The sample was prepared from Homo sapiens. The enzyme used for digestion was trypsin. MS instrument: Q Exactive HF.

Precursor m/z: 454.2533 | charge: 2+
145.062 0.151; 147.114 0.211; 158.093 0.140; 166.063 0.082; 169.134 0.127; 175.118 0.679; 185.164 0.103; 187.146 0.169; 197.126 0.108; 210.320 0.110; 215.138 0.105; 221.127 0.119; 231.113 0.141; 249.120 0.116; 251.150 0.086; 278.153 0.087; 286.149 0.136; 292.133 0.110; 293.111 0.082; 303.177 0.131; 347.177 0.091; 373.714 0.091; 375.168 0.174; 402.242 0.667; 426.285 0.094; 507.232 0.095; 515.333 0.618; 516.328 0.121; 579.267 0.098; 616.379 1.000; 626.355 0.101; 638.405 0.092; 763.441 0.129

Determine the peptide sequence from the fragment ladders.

Precursor m/z = 454.2533, charge = 2+, neutral mass = 906.492 Da.

Stepping through the y ions from the C-terminus, beginning from water plus a proton (19.018):
y1 175.118: +156.100 = R
y2 303.177: +128.059 = Q
y3 402.242: +99.065 = V
y4 515.333: +113.091 = L/I
y5 616.379: +101.046 = T
y6 763.441: +147.062 = F
Gap from the last y ion to MH+: 144.06 = a gap consistent with G + S

For the b series, read from the N-terminus and start from a proton (1.007):
b2 145.062: +144.055 = a gap consistent with G + S
b3 292.133: +147.071 = F

From these steps alone: [144.055 Da]FTLVQR. L is written for L/I.

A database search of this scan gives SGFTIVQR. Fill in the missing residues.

SG accounts for the 144.055 gap (calc. 144.053).
Whole peptide: calculated 906.492 Da, measured 906.492.

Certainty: 99%
Peak identities:
175.118	y1
303.177	y2
402.242	y3
515.333	y4
616.379	y5
763.441	y6
145.062	b2
292.133	b3
158.093	y1-NH3
286.149	y2-NH3
373.714	y6-NH3++
375.168	b4-H2O
187.146	internal-TI-CO
197.126	internal-TI-H2O
215.138	internal-TI